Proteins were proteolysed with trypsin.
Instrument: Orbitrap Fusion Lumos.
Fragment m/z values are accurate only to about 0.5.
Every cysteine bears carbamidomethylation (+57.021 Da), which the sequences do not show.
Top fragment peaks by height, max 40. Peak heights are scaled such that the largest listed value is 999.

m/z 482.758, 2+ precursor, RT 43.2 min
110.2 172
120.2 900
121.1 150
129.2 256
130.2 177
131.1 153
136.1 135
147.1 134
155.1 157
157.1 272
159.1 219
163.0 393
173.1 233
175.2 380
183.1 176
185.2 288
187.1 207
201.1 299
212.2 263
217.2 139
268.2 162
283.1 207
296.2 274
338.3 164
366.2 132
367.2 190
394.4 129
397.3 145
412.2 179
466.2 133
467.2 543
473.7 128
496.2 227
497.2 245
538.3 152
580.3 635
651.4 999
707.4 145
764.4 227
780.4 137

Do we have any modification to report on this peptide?
Negative.

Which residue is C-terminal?
R = arginine.

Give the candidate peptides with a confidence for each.
1. EAIALYER | confident

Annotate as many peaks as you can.
136.1: imm. Y, 157.1: y1-H2O, 173.1: a2, 175.2: y1, 183.1: b2-H2O, 201.1: b2, 296.2: b3-H2O, 367.2: b4-H2O, 467.2: y3, 473.7: precursor-H2O^2+, 580.3: y4, 651.4: y5, 764.4: y6

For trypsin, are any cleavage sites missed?
No site was missed.

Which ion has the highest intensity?
m/z 651.4 corresponds to y5, i.e. the last 5 residues (ALYER), charge 1+.

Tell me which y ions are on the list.
y1, y3, y4, y5 and y6.